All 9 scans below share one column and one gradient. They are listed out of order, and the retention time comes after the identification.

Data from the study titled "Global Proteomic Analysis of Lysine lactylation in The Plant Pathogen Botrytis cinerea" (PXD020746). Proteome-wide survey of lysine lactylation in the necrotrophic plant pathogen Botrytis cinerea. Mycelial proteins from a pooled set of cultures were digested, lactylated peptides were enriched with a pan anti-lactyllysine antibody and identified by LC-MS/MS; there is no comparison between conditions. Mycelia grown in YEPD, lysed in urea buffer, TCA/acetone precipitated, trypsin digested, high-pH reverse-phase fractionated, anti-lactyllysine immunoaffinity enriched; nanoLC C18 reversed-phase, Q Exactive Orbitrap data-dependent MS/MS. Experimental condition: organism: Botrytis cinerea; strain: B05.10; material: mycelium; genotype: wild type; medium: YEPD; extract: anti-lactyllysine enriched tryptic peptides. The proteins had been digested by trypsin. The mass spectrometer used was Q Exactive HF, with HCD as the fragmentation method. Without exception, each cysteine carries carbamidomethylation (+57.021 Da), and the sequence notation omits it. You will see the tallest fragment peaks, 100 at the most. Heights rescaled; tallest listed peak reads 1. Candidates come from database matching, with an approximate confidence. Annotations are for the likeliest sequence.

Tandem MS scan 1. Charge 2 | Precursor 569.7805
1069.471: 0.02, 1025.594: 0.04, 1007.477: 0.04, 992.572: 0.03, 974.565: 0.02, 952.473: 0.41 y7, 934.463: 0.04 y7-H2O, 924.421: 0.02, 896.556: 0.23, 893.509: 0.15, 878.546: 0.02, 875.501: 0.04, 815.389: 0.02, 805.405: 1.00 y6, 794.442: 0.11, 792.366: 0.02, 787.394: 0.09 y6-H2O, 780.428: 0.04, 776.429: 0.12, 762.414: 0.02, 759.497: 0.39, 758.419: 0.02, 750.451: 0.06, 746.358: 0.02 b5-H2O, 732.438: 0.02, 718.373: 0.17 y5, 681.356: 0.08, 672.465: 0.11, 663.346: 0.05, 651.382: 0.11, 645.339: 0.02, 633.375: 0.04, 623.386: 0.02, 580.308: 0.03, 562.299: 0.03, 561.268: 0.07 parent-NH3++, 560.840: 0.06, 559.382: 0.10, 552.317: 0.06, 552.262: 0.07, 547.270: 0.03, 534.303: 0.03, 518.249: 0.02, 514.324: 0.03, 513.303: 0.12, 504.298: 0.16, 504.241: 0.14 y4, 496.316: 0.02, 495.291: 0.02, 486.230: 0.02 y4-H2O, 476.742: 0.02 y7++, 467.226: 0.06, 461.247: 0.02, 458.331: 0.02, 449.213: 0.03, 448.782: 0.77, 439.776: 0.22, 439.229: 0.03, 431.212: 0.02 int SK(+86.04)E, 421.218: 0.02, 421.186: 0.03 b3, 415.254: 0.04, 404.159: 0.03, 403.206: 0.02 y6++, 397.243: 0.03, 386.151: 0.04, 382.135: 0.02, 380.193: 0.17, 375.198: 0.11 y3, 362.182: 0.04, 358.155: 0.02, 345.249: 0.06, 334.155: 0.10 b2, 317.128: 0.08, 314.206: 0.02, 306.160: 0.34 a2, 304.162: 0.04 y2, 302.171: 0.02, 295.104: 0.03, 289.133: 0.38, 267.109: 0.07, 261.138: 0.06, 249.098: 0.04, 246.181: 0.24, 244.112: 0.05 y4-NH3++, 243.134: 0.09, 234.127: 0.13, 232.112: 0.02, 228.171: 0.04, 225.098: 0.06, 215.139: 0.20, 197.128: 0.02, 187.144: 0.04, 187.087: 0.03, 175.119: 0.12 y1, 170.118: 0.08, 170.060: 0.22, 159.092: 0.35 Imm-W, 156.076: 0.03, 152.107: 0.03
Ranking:
#1 WFSK(+86.04)EAER, 0.90
Recorded at 33.6 min

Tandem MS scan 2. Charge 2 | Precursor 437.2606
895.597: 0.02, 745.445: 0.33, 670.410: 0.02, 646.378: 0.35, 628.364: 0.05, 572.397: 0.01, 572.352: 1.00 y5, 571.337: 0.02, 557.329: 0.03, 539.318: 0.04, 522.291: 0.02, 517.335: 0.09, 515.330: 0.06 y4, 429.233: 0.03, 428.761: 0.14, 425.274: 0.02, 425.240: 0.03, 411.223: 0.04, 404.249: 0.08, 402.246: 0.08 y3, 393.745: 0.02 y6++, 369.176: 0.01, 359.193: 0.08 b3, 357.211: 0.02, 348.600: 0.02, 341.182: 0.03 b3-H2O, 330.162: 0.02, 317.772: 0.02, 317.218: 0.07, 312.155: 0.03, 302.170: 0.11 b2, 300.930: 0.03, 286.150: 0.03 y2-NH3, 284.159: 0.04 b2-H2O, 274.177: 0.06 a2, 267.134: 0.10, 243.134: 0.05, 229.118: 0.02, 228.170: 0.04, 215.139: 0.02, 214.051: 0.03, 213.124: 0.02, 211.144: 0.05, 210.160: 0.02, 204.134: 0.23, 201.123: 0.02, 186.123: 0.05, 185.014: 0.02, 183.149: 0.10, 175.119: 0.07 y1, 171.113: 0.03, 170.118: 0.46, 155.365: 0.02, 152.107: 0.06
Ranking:
#1 SK(+86.04)GLVQR, 0.90
Recorded at 19.6 min

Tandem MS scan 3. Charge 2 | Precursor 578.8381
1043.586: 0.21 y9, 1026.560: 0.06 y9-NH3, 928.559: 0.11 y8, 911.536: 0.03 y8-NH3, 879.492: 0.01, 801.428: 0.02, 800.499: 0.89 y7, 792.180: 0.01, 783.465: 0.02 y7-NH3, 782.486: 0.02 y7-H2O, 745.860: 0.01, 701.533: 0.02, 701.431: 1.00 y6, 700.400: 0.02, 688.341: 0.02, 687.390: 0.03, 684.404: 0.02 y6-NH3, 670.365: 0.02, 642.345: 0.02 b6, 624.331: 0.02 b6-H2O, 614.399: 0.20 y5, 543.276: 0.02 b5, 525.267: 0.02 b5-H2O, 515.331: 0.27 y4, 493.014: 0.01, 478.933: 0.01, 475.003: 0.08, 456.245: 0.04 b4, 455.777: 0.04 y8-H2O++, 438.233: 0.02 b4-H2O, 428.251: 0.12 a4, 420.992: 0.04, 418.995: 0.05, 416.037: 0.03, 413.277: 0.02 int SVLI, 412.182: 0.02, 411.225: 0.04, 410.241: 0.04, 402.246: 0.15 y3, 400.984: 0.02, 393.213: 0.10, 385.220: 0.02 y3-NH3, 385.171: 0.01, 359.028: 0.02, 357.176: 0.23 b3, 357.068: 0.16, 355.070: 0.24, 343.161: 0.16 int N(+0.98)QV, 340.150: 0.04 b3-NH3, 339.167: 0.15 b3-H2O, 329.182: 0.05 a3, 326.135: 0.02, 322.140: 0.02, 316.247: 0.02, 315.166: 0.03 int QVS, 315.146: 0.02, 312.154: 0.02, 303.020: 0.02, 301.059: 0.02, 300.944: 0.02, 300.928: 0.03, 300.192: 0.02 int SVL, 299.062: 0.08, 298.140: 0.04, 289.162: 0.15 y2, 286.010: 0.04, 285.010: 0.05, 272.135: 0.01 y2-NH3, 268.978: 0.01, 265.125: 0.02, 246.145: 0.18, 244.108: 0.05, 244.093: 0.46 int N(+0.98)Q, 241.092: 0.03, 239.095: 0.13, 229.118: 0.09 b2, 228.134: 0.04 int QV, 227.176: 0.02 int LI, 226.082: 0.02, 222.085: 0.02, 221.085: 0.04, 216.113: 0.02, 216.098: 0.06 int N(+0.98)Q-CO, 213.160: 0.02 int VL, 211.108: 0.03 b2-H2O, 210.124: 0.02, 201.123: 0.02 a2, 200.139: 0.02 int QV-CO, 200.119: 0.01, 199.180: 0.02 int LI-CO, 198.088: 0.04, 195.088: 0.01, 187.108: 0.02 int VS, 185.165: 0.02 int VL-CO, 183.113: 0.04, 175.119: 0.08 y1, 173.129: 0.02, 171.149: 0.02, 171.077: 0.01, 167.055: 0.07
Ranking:
#1 LN(+0.98)QVSVLINR, 0.99
Recorded at 42.2 min

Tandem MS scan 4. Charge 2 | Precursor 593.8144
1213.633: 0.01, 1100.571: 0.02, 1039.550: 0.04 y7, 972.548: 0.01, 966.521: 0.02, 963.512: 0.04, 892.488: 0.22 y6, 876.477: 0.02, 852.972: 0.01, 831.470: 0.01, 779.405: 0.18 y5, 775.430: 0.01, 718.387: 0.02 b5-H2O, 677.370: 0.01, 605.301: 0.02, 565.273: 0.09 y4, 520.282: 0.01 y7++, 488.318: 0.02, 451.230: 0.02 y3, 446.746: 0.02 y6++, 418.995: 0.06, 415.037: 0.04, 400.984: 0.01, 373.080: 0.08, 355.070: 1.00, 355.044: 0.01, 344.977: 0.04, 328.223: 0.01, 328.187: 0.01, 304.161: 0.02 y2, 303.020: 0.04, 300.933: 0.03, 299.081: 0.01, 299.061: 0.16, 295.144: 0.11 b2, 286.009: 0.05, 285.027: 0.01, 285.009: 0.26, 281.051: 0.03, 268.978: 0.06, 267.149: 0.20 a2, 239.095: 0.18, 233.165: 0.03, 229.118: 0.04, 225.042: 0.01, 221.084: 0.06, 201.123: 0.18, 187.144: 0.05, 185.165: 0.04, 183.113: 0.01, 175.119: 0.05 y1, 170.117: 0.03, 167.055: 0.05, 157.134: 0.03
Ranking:
#1 FFIK(+86.04)NFER, 0.90
Recorded at 49.1 min

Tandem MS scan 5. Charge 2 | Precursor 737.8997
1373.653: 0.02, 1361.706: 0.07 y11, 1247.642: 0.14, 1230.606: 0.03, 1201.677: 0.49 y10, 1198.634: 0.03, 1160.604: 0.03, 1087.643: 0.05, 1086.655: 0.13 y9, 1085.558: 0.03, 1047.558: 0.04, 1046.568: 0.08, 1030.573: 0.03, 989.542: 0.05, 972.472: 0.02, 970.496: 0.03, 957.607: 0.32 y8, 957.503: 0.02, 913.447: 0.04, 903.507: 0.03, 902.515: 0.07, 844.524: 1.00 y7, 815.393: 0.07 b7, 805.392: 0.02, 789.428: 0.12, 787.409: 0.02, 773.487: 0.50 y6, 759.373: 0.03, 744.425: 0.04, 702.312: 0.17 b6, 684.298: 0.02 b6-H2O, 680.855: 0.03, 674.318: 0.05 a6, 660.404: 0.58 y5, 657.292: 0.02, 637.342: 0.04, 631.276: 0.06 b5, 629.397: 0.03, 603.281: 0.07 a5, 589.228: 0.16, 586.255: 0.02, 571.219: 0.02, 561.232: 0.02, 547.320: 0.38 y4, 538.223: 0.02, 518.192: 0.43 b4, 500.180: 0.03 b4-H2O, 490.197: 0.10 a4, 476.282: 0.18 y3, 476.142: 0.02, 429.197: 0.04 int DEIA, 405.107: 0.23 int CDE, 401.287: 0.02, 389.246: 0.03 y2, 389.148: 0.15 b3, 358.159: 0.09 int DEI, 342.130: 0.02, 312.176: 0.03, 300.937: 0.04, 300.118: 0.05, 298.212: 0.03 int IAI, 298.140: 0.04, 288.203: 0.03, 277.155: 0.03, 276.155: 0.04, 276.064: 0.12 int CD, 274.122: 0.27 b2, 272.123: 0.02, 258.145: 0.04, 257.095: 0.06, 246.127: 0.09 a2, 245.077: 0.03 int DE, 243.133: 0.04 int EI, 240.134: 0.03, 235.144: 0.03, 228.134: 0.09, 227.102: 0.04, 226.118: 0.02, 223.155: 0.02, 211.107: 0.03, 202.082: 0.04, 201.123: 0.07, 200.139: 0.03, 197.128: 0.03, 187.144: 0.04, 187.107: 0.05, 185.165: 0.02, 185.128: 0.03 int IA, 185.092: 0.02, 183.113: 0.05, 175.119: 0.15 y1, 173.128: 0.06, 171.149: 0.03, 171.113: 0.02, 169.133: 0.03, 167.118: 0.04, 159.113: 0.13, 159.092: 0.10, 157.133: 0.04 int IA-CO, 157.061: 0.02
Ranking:
#1 ICDEIAIIASK(+86.04)R, 0.90
Recorded at 49.8 min

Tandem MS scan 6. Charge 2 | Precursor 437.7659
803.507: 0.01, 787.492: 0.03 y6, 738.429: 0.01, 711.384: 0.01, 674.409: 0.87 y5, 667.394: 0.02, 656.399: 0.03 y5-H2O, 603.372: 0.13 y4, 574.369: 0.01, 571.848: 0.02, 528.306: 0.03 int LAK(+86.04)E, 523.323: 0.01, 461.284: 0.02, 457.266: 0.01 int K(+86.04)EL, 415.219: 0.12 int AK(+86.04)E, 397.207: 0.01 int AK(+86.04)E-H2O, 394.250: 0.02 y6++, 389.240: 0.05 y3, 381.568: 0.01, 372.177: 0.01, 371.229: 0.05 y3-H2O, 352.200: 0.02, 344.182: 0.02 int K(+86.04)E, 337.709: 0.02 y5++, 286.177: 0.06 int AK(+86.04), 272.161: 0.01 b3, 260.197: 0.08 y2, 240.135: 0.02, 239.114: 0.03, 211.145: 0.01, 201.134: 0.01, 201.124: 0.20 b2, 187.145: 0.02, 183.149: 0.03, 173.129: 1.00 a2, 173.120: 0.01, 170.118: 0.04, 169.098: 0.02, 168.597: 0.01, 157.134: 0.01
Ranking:
#1 SLAK(+86.04)ELK, 0.90
Recorded at 25.9 min

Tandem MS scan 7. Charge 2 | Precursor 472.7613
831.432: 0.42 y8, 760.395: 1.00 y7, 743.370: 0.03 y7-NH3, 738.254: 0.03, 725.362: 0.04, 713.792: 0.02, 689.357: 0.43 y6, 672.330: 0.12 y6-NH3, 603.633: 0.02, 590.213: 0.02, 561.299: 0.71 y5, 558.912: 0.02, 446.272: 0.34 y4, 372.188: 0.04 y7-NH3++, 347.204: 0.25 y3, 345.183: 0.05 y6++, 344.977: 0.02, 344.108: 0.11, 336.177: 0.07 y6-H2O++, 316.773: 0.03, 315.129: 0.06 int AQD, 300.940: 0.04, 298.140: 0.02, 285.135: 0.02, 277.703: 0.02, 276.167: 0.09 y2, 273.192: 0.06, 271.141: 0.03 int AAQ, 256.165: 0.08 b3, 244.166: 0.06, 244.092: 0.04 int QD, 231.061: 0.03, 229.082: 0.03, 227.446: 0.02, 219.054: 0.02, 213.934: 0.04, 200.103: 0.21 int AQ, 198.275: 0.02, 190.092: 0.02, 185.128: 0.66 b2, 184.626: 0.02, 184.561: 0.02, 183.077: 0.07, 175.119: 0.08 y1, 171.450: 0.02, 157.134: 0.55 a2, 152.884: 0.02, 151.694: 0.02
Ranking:
#1 LAAQDVATR, 0.99
Recorded at 19.0 min

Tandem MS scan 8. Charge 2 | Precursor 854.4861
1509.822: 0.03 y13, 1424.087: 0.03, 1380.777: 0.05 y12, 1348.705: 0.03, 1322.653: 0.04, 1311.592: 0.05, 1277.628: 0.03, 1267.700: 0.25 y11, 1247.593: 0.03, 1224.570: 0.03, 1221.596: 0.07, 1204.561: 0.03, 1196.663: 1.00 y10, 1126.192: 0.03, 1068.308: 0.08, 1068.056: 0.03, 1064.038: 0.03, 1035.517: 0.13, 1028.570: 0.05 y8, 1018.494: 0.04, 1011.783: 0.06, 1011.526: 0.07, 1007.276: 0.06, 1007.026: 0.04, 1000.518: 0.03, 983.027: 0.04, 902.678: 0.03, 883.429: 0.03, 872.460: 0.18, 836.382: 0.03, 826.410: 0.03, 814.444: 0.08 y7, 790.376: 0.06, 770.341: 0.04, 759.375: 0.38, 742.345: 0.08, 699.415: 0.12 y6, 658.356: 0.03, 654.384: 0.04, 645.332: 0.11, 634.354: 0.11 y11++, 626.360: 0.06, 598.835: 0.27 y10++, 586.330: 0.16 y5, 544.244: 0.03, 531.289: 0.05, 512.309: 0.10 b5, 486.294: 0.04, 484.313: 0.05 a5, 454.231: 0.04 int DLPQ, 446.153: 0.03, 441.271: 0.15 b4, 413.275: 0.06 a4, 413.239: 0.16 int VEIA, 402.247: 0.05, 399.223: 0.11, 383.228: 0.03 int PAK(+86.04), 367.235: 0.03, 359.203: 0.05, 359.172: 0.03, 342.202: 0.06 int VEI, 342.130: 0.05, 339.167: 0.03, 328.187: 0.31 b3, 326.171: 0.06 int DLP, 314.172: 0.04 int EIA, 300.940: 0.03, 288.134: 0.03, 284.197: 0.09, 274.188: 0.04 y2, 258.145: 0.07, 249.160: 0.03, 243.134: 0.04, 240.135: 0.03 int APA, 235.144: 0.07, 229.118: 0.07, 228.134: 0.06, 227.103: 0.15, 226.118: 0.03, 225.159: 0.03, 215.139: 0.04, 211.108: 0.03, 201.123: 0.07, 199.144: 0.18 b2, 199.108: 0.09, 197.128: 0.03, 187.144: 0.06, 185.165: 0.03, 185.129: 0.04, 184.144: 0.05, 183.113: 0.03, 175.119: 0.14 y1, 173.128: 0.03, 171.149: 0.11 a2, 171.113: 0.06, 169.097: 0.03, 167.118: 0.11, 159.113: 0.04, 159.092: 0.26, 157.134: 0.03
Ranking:
#1 VVEIAPAK(+86.04)DLPQSVR, 0.90
Recorded at 46.6 min

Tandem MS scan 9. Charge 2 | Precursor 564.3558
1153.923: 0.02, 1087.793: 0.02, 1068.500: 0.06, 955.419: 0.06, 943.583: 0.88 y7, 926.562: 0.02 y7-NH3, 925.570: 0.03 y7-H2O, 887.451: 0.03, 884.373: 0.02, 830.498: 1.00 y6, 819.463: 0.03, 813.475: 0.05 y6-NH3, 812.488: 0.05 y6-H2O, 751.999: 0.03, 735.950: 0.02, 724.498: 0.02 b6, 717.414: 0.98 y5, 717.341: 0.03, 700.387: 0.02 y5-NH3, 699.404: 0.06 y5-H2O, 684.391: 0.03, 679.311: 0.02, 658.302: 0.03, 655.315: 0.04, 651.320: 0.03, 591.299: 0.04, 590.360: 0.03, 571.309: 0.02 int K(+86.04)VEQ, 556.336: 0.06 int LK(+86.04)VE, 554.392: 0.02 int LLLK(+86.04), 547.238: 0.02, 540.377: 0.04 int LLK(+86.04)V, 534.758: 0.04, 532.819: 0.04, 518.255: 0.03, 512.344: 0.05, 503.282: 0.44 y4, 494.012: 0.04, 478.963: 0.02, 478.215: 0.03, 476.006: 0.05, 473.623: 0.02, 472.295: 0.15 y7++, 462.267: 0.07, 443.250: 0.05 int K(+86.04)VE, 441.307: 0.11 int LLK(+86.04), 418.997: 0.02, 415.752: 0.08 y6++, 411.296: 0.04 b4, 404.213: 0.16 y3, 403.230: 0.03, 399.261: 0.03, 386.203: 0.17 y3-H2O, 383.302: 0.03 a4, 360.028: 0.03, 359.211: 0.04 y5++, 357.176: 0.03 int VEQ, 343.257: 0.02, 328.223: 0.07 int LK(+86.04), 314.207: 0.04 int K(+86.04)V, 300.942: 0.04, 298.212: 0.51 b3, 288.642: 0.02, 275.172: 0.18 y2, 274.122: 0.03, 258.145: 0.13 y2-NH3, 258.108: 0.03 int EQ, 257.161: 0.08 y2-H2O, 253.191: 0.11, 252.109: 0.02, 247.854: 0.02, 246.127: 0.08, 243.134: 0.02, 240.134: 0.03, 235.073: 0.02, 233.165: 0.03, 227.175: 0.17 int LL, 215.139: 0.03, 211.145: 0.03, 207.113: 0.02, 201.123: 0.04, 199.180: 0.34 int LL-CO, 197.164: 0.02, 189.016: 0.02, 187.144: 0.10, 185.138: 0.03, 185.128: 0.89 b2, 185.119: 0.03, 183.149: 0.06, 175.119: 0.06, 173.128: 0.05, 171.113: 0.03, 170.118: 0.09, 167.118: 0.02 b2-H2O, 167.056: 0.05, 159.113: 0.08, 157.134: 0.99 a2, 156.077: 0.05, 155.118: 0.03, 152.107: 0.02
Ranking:
#1 ALLLK(+86.04)VEQK, 0.90
Recorded at 41.4 min